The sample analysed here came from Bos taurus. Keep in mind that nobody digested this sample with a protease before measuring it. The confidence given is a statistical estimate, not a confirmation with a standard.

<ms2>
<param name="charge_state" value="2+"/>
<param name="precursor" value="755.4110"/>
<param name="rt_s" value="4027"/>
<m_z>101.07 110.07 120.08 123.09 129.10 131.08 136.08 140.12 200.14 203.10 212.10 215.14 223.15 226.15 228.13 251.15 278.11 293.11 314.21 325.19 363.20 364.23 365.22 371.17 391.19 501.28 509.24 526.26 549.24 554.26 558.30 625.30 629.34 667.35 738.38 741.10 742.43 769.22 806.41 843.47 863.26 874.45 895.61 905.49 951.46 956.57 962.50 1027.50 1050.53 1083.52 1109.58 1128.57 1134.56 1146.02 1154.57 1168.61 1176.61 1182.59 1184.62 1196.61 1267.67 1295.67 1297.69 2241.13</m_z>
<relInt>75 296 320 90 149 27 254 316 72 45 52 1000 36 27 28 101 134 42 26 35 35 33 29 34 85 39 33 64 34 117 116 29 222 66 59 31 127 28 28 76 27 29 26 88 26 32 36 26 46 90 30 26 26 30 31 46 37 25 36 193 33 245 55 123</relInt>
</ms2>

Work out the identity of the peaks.
* 136.08 = imm(Y)
* 215.14 = y2
* 278.11 = b3
* 314.21 = y3
* 363.20 = a4
* 391.19 = b4
* 526.26 = a5
* 554.26 = b5
* 667.35 = b6
* 738.38 = b7
* 843.47 = y9
* 905.49 = b9-H2O
* 956.57 = y10
* 1083.52 = b11
* 1168.61 = a12
* 1196.61 = b12
* 1295.67 = b13

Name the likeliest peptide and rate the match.
GGYLYIAGKCGLVPV - very high, 99%